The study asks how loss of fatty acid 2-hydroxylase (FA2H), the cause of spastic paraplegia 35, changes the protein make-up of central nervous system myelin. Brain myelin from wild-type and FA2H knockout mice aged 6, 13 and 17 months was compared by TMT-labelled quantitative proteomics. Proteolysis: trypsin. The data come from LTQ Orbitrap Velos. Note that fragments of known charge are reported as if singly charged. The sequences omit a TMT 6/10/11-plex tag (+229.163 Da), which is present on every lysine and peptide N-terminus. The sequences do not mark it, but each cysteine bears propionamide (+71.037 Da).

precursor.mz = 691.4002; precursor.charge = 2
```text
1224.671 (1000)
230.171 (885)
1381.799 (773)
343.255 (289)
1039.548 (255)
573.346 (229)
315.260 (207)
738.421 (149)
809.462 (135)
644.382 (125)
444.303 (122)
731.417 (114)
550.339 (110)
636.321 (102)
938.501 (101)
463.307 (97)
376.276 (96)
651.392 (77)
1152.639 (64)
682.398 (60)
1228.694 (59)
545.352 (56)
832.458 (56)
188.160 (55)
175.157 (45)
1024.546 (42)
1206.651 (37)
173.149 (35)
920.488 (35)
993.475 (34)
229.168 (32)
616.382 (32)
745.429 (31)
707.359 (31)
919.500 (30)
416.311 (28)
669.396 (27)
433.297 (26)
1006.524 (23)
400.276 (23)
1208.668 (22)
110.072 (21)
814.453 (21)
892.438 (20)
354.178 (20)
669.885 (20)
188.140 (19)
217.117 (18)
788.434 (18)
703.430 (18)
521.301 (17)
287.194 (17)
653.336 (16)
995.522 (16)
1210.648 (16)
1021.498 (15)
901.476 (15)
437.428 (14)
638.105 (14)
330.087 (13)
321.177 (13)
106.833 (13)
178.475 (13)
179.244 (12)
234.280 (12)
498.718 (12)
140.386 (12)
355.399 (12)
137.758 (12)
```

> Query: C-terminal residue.
Lysine, K.

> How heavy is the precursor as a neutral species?
Neutral mass: 1380.786 Da; formula: (m/z − 1.00728) × 2.

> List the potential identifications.
LTEASTSSK (99%)

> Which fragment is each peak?
230.171 is intact tag | 315.260 is a1 | 343.255 is b1 | 376.276 is y1 | 416.311 is a2 | 444.303 is b2 | 463.307 is y2 | 545.352 is a3 | 550.339 is y3 | 573.346 is b3 | 644.382 is b4 | 651.392 is y4 | 682.398 is p-H2O²⁺ | 731.417 is b5 | 738.421 is y5 | 809.462 is y6 | 814.453 is b6-H2O | 832.458 is b6 | 901.476 is b7-H2O | 919.500 is b7 | 920.488 is y7-H2O | 938.501 is y7 | 1006.524 is b8 | 1039.548 is y8 | 1381.799 is p